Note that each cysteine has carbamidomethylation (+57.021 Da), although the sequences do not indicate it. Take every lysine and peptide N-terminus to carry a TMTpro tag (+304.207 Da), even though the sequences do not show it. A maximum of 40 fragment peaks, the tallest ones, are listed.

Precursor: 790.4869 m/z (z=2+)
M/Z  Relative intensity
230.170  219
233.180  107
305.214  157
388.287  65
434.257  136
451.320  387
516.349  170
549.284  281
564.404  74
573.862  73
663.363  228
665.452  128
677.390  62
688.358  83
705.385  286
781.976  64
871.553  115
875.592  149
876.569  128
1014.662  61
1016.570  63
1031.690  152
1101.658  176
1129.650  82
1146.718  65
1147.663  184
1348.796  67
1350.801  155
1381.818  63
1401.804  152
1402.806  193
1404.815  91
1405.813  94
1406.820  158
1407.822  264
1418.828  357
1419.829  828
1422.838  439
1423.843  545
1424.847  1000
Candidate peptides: {"EDRPITIK": "99%"}
PTMs: only the fixed ones
Molecular formula: C58[13C]14H124N14[15N]4O20
Monoisotopic mass: 1578.9590 Da
Precursor mass error: +0.1 ppm
Explained intensity: 33%
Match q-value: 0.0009
Neutral mass: 1578.959 Da
Order taken from the database: P4-I5
Peaks accounted for: 305.21 is whole tag, 434.26 is b1, 451.32 is y1, 516.35 is y6++, 549.28 is b2, 564.40 is y2, 573.86 is y7++, 665.45 is y3, 677.39 is a3, 688.36 is b3-NH3, 705.39 is b3, 781.98 is p-NH3++, 875.59 is y5, 1014.66 is y6-NH3, 1016.57 is b6, 1031.69 is y6, 1101.66 is a7, 1129.65 is b7, 1146.72 is y7

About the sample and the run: The sample was sourced from Rattus norvegicus. The enzyme used for digestion was trypsin. Fragmentation was carried out by HCD, with Orbitrap Fusion as the instrument.